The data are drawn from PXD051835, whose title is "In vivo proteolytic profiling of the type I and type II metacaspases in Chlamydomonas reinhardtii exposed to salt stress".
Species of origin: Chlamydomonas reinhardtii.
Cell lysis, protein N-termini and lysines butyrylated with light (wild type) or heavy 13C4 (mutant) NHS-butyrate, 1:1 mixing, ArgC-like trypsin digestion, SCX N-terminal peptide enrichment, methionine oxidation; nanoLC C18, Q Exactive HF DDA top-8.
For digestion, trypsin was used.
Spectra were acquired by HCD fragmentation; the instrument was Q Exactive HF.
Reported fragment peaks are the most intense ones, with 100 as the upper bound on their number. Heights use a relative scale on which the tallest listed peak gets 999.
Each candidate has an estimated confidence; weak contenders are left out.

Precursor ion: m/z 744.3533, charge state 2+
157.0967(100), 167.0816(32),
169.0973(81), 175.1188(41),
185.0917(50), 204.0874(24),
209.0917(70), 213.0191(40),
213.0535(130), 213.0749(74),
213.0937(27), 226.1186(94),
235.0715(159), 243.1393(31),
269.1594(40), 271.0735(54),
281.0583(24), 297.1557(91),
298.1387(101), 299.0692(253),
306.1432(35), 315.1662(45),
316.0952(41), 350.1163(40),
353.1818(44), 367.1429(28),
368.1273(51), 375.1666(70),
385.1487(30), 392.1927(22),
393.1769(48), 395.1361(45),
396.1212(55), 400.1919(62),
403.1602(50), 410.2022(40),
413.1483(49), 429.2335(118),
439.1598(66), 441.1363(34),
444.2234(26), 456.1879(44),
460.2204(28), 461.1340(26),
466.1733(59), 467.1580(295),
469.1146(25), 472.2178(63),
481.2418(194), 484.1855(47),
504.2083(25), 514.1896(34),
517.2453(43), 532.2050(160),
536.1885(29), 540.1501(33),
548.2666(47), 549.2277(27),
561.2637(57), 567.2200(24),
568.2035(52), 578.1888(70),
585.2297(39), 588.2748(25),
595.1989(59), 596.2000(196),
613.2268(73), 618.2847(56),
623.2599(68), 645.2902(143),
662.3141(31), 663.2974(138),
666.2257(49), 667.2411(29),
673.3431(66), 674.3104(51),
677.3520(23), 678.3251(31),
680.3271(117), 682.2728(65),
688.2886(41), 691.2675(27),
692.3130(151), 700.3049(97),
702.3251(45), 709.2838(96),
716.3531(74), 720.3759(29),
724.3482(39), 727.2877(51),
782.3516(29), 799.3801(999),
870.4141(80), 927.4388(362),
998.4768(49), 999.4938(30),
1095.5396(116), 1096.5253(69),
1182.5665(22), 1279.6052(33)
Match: [Gln->pyro-Glu]-QPPSPAGAPGGAGGGGGGR
Conf.: 0.99
Not ruled out: nothing close
Modifications: cyclisation to pyroglutamate on the N-terminus
Monoisotopic mass: 1486.6913 Da
Explained intensity: 39%
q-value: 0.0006
From protein: Uncharacterized protein (CHLRE_05g239300v5, A0A2K3DT32)
Precursor neutral mass: 1486.692 Da
Ion assignments: 799.3801 [y11], 927.4388 [y13], 481.2418 [internal PSPAGA], 680.3271 [y18-NH3++], 1095.5396 [y15], 226.1186 [internal PAG], 297.1557 [internal PAGA], 870.4141 [y12], 375.1666 [b4-H2O], 209.0917 [b2], 472.2178 [b5-H2O], 400.1919 [y11++], 561.2637 [b6], 618.2847 [b7], 998.4768 [y14], 393.1769 [b4], 548.2666 [y15++], 702.3251 [y10], 353.1818 [internal PSPA], 517.2453 [y7], 175.1188 [y1], 410.2022 [internal PSPAG], 306.1432 [b3], 1279.6052 [y17], 782.3516 [y11-NH3], 460.2204 [y6], 588.2748 [y8], 1182.5665 [y16]